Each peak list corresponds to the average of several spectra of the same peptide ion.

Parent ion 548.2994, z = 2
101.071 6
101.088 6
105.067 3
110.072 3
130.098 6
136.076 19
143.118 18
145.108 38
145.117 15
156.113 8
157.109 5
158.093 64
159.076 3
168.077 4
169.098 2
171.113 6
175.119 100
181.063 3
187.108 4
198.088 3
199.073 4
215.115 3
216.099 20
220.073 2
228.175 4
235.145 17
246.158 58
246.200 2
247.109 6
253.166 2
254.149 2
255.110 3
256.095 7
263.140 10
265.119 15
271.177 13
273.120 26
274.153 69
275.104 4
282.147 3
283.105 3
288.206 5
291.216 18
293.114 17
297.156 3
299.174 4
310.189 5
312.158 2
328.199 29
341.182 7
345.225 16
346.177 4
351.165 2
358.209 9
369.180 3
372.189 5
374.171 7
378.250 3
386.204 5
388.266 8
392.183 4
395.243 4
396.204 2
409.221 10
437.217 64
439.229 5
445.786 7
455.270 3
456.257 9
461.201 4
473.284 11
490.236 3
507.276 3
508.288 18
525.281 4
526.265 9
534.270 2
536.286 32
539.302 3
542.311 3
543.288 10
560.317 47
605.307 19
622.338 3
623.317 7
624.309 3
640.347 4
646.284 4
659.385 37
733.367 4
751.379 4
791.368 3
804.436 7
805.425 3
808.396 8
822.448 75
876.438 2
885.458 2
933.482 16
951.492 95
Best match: [iTRAQ4plex]-EYVSQGLR - very high, 99%
Modified residues: an iTRAQ 4-plex tag on the N-terminus; Molecular formula: C45[13C]3H78N13[15N]O15; Monoisotopic mass: 1094.5842 Da; Intensity explained: 71%; Bond coverage: 7 of 7; Protein: Ribulose bisphosphate carboxylase/oxygenase activase, chloroplastic (RCA, P10896); Organism: Arabidopsis thaliana
Marked peaks:
Q immonium 101.071
Y immonium 136.076
internal-GL-CO 143.118
cleaved tag 145.108
y(1)-H2O 157.109
y(1)-NH3 158.093
internal-VS-H2O 169.098
internal-GL 171.113
y(1) 175.119
internal-VS 187.108
internal-SQ-H2O 198.088
internal-SQ 216.099
internal-YV-CO 235.145
a(1) 246.158
internal-SQG-H2O 255.110
internal-YV 263.140
y(2)-NH3 271.177
internal-SQG 273.120
b(1) 274.153
y(2) 288.206
internal-QGL 299.174
y(3)-NH3 328.199
y(3) 345.225
internal-VSQG 372.189
internal-SQGL 386.204
a(2) 409.221
b(2) 437.217
y(4)-H2O 455.270
y(4)-NH3 456.257
y(4) 473.284
a(3) 508.288
b(3) 536.286
y(5)-H2O 542.311
y(5)-NH3 543.288
y(5) 560.317
b(4)-H2O 605.307
b(4) 623.317
b(4) iso1 624.309
y(6) 659.385
b(5)-H2O 733.367
b(5) 751.379
b(6)-NH3 791.368
y(7)-H2O 804.436
y(7)-NH3 805.425
b(6) 808.396
y(7) 822.448

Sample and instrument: Source organism: Arabidopsis thaliana. Fragmentation mode: HCD.